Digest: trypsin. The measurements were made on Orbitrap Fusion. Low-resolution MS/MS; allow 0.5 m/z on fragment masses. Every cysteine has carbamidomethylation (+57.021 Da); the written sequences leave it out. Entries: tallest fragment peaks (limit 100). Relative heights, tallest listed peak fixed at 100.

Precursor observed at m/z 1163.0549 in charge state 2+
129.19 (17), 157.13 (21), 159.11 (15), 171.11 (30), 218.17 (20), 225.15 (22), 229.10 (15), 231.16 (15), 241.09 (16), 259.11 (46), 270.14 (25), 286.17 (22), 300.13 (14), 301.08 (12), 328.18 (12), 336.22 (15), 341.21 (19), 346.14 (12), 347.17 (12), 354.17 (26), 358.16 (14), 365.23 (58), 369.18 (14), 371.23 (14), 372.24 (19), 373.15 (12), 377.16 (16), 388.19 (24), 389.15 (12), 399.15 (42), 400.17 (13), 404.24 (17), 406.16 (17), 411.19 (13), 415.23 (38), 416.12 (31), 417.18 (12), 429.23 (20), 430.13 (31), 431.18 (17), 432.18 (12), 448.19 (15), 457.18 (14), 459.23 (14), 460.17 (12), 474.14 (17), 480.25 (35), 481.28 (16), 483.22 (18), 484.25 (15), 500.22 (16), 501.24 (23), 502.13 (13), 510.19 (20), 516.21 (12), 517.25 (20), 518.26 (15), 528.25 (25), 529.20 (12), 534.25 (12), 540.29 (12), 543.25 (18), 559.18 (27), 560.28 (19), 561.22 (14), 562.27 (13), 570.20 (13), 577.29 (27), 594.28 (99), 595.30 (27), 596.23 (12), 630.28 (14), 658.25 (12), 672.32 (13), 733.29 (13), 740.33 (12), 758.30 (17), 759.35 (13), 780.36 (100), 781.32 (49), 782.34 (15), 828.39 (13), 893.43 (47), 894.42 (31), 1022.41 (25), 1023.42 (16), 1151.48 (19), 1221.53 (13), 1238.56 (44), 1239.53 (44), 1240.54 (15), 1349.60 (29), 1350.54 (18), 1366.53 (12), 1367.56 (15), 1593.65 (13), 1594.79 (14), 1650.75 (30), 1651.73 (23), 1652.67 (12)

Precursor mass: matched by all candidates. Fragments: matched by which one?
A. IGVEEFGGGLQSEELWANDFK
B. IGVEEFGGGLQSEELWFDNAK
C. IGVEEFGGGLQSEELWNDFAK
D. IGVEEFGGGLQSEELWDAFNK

Answer: C
Matching the b and y ions to the spectrum gives 14 for A, 15 for B, 17 for C and 14 for D.

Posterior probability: 99%
What each peak is: [(218.17, "y2"), (365.23, "y3"), (480.25, "y4"), (594.28, "y5"), (780.36, "y6"), (893.43, "y7"), (1022.41, "y8"), (1151.48, "y9"), (1238.56, "y10"), (1366.53, "y11"), (740.33, "y12++"), (1593.65, "y14"), (1650.75, "y15"), (171.11, "b2"), (270.14, "b3"), (399.15, "b4"), (528.25, "b5"), (577.29, "y5-NH3"), (1221.53, "y10-NH3"), (1349.60, "y11-NH3"), (510.19, "b5-H2O"), (828.39, "b9-H2O"), (371.23, "a4"), (500.22, "a5"), (159.11, "Imm-W"), (400.17, "b4 isotope"), (595.30, "y5 isotope"), (781.32, "y6 isotope"), (894.42, "y7 isotope"), (1023.42, "y8 isotope"), (1350.54, "y11-NH3 isotope"), (1594.79, "y14 isotope"), (1651.73, "y15 isotope")]